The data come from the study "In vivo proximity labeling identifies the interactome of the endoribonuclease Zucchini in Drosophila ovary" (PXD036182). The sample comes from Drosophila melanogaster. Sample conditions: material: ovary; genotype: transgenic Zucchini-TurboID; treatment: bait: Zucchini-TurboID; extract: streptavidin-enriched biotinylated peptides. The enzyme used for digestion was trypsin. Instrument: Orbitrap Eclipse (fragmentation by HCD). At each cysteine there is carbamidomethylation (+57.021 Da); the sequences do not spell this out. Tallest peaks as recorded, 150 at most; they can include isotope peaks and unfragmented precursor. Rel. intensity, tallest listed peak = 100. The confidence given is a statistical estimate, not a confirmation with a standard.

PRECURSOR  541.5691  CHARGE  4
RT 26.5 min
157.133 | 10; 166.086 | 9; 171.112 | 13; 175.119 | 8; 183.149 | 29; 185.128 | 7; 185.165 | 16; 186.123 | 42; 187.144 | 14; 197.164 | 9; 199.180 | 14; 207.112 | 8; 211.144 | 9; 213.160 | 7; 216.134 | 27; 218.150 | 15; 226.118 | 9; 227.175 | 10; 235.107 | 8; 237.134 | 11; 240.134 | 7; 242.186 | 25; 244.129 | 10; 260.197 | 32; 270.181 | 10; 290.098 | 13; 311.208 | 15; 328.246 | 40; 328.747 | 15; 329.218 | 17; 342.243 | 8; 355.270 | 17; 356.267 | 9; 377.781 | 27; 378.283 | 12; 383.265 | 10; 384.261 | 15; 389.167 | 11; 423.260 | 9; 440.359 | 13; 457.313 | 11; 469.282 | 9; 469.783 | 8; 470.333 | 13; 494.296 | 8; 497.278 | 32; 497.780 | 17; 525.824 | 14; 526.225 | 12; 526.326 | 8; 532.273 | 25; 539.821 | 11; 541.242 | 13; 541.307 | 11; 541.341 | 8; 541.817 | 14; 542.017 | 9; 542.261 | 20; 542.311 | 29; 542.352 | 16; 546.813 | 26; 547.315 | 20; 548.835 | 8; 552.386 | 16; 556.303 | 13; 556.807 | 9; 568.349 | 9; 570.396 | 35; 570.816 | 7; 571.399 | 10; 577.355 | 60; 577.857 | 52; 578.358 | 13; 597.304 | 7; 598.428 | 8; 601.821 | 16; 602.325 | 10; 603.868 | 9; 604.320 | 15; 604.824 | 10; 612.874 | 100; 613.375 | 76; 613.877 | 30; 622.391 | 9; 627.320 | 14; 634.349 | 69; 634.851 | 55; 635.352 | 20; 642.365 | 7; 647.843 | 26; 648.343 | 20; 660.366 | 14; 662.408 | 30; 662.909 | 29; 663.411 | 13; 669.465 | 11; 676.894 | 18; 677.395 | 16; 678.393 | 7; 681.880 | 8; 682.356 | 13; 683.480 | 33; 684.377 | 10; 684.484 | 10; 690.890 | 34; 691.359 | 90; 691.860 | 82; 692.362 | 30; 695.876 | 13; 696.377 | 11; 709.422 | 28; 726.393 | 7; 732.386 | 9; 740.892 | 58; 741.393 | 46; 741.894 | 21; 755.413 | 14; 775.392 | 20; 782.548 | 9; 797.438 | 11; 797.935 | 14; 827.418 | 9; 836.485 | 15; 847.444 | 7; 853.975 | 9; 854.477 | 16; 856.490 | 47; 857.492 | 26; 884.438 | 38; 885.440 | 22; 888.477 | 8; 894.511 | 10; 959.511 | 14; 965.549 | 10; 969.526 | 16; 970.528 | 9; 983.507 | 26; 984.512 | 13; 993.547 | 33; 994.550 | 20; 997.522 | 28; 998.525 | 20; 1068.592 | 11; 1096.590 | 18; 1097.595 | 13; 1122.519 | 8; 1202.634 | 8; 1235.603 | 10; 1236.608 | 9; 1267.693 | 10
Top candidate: SKLKLIVSSDVHFSKAYLK
Confidence: high, 99%
Lower-ranked matches: nothing close
Modified residues: none
Cleavages seen: 16 of 18
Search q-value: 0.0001
Protein: Large ribosomal subunit protein eL22 (RpL22, P50887)
Residues: 237-255
Organism: Drosophila melanogaster
Neutral mass: 2162.247 Da
Peak annotations: 260.20 [y2], 423.26 [y3], 494.30 [y4], 622.39 [y5], 709.42 [y6], 856.49 [y7], 993.55 [y8], 497.28 [y8(2+)], 546.81 [y9(2+)], 604.32 [y10(2+)], 647.84 [y11(2+)], 691.36 [y12(2+)], 740.89 [y13(2+)], 797.44 [y14(2+)], 853.98 [y15(2+)], 216.13 [b2], 329.22 [b3], 457.31 [b4], 570.40 [b5], 683.48 [b6], 342.24 [b6(2+)], 782.55 [b7], 242.19 [y2-H2O], 682.36 [y12-H2O(2+)], 732.39 [y13-NH3(2+)], 311.21 [b3-H2O], 552.39 [b5-H2O], 383.27 [b7-NH3(2+)], 290.10 [internal SSD], 355.27 [internal LKL], 389.17 [internal VSSD], 497.78 [y8(2+) M+1], 547.32 [y9(2+) M+1], 571.40 [b5 M+1], 604.82 [y10(2+) M+1], 648.34 [y11(2+) M+1], 684.48 [b6 M+1], 691.86 [y12(2+) M+1], 692.36 [y12(2+) M+2], 741.39 [y13(2+) M+1], 741.89 [y13(2+) M+2], 797.94 [y14(2+) M+1], 854.48 [y15(2+) M+1], 857.49 [y7 M+1], 994.55 [y8 M+1]